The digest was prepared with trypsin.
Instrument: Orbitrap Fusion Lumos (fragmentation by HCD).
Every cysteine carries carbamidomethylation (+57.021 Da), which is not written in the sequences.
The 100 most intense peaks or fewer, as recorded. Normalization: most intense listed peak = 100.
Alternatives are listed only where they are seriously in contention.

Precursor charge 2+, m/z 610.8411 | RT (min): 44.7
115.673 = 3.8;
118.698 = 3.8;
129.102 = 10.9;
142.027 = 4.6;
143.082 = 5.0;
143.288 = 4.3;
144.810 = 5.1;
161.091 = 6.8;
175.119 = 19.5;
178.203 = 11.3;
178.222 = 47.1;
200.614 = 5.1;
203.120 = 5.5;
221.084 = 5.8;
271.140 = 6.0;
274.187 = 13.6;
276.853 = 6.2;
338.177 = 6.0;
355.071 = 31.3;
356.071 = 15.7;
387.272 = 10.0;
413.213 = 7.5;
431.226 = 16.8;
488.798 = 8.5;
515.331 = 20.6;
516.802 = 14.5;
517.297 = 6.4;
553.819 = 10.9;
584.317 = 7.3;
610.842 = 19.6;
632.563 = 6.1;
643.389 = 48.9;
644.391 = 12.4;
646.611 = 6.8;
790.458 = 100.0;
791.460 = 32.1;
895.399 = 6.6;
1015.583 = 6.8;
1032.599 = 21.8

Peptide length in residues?
Residues: 9.

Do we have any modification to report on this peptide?
Yes, the peptide bears a diglycine remnant of ubiquitin on K3.

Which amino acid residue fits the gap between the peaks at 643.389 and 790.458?
Difference 147.069, in line with phenylalanine (F) (residue mass 147.068).

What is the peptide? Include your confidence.
STK[GG]FQQIVR, probability 0.99

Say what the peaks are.
y1 (175.119) | y2 (274.187) | y3 (387.272) | y4 (515.331) | y5 (643.389) | y6 (790.458) | y7 (1032.599) | y7++ (516.802) | b3 (431.226) | b3-H2O (413.213) | a2 (161.091) | precursor++ (610.842) | y5 iso1 (644.391) | y6 iso1 (791.460)

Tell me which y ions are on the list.
y1, y2, y3, y4, y5, y6 and y7.

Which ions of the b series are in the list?
b3.